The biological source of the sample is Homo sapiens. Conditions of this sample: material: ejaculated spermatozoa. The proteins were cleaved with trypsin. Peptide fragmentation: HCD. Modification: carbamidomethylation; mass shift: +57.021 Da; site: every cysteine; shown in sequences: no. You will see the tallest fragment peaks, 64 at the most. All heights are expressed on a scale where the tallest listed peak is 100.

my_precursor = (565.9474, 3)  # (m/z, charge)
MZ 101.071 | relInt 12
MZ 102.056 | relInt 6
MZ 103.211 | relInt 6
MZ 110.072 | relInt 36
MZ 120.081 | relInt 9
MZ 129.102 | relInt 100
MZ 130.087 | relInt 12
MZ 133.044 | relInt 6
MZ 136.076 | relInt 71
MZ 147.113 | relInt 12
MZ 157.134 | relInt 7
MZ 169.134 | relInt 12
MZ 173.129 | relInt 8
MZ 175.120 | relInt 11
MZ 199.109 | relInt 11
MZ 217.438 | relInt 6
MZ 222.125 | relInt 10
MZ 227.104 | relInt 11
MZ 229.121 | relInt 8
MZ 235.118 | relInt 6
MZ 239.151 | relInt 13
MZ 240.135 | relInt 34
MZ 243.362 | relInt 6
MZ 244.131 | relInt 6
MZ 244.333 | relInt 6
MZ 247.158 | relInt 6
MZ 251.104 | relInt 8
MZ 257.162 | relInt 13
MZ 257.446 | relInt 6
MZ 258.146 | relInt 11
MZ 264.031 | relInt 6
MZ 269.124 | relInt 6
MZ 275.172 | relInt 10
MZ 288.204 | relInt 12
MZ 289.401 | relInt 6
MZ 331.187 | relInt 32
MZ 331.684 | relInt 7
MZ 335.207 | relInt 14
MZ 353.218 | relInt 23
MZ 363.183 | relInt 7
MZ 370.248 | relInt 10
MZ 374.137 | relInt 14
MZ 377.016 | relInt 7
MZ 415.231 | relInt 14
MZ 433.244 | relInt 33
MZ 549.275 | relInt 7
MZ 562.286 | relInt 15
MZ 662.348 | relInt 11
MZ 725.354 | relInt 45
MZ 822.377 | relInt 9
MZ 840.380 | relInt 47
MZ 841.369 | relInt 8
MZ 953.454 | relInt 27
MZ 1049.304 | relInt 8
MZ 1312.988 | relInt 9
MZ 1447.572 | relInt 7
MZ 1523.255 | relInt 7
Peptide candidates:
#1 QKIPEM[Oxidation]IDYEGTQK (confident)
Chemical formula: C73H118N18O26S
Calculated monoisotopic mass: 1694.8185 Da
Precursor error: +1.1 ppm
Taxon: Homo sapiens
Observed mass: 1694.820 Da
Residues whose order the peaks leave open: Q1-K2, P4-M6, G11-T12
Explained peaks: [(147.11, "y(1) +K"), (275.17, "y(2) +Q"), (433.24, "y(4) +GT"), (562.29, "y(5) +E"), (725.35, "y(6) +Y"), (363.18, "y(6)++"), (840.38, "y(7) +D"), (953.45, "y(8) +I"), (257.16, "b(2) +QK"), (370.25, "b(3) +I"), (129.10, "y(1)-H2O"), (130.09, "y(1)-NH3"), (258.15, "y(2)-NH3"), (415.23, "y(4)-H2O"), (822.38, "y(7)-H2O"), (239.15, "b(2)-H2O"), (240.14, "b(2)-NH3"), (120.08, "b(2)-H2O++"), (353.22, "b(3)-NH3"), (101.07, "a(1)"), (199.11, "PE-CO internal"), (227.10, "PE internal"), (229.12, "ID internal"), (102.06, "immonium E"), (136.08, "immonium Y")]